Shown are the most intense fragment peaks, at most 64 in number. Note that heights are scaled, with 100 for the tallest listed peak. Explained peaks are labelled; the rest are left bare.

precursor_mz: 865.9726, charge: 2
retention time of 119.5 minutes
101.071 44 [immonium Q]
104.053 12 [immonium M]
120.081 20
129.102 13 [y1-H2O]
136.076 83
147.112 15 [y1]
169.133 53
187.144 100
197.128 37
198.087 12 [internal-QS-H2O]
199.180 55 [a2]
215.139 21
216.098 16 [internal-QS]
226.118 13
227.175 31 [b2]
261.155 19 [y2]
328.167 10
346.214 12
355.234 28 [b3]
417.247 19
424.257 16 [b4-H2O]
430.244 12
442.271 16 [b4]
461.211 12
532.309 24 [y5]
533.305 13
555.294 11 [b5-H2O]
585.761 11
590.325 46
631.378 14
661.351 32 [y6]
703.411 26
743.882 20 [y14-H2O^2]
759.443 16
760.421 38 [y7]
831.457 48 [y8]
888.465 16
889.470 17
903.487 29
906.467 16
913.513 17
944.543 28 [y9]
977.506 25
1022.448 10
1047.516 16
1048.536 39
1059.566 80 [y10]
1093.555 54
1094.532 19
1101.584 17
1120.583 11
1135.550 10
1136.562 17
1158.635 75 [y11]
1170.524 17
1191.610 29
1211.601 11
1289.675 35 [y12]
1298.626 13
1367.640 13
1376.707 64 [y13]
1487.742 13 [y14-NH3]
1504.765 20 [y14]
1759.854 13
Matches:
#1 LIQSMVDLAVESALNK, probability 99%
Mass error: +1.3 ppm
Matched intensity: 45%
Bonds covered: 12 of 15
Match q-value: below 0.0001
Neutral mass: 1729.931 Da
Probable second peptide in the scan: AAGFNPEAYTLYSYAAM(+15.99)QTIAGAAK (3+, m/z 866.08): y5 417.247, b5 461.211, y7 631.378, y9 906.467, y10 977.506, y12 1211.601

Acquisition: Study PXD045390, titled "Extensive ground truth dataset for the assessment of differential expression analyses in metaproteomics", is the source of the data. enzyme=trypsin. Acquired on Orbitrap Exploris 480 with HCD.